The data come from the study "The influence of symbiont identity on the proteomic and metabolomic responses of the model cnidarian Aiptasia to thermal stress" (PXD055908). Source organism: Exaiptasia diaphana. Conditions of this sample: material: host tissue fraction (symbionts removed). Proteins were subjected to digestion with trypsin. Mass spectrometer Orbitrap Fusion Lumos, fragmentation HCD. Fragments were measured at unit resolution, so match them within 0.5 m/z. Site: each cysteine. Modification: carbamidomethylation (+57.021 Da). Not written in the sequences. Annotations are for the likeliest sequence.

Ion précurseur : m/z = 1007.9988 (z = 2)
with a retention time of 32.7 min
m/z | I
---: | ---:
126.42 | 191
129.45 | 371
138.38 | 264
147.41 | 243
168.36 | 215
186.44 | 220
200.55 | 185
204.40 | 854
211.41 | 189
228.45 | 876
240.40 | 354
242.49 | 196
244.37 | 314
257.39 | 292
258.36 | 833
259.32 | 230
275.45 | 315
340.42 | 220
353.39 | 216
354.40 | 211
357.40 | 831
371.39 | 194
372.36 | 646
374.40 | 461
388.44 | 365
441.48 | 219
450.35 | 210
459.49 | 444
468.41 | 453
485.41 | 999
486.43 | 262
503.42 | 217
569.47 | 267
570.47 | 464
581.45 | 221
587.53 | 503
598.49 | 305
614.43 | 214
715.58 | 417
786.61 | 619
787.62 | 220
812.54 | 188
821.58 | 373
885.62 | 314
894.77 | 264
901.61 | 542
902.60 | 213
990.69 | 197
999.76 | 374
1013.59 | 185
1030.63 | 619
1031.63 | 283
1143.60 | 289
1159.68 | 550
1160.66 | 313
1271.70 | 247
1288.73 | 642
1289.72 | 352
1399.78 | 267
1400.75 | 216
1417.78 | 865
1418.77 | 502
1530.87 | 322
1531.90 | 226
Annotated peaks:
147.41 y1
275.45 y2
357.40 b3
371.39 y3-NH3
388.44 y3
441.48 y4-H2O
459.49 y4
468.41 b4-NH3
485.41 b4
486.43 b4 13C
569.47 y5-H2O
570.47 a5 or y5-NH3
581.45 b5-NH3
587.53 y5
598.49 b5
715.58 y6
786.61 y7
787.62 y7 13C
894.77 y15 2+
901.61 y8
902.60 y8 13C
1013.59 y9-NH3
1030.63 y9
1031.63 y9 13C
1159.68 y10
1160.66 y10 13C
1271.70 y11-NH3
1288.73 y11
1289.72 y11 13C
1399.78 y12-H2O
1400.75 y12-H2O 13C
1417.78 y12
1418.77 y12 13C
1530.87 y13
1531.90 y13 13C
Proposed peptide: LNEQIEEEEDAKQALQK - 0.99
Modified residues: none
Molecular formula: C84H139N23O34
Calculated mass: 2013.9855 Da
Error: -1.2 ppm
Matched intensity: 59%
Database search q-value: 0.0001
From protein: Uncharacterized protein (A0A913XA20)
Location: 1344-1360
Taxon: Exaiptasia diaphana
Neutral mass: 2013.983 Da
Order not shown by the fragments: L1-N2